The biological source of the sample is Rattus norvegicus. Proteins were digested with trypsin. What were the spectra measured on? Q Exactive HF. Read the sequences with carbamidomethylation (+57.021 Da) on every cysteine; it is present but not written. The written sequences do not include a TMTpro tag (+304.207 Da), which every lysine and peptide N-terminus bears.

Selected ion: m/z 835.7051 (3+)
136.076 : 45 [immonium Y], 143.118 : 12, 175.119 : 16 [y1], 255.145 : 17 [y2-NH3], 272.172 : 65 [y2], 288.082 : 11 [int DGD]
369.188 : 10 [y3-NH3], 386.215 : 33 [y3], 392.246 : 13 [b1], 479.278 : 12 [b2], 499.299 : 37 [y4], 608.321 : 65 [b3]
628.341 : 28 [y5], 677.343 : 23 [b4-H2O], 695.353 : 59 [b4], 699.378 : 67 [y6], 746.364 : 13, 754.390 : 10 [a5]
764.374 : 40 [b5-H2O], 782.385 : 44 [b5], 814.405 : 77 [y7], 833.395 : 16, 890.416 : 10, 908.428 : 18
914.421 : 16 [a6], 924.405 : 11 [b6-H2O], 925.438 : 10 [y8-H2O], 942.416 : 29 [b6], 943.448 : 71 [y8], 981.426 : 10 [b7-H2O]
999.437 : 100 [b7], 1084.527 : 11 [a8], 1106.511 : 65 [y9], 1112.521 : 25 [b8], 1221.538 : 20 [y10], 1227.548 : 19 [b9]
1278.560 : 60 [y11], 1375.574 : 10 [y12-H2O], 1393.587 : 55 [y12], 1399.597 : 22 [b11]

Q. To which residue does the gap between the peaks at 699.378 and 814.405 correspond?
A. The difference is 115.027, which corresponds to aspartate (D), residue mass 115.027.

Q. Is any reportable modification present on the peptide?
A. Modifications to report: none.

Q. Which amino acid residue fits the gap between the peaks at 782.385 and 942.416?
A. Between the peaks lies a gap of 160.031, matching cysteine (C) with carbamidomethylation, for which the residue mass is 160.031.

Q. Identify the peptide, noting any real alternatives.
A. SSESSCGLDGDYEDAELNPR (secure)

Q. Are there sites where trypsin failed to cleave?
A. Missed cleavages: none.

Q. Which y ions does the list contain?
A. y1, y2, y3, y4, y5, y6, y7, y8, y9, y10, y11 and y12.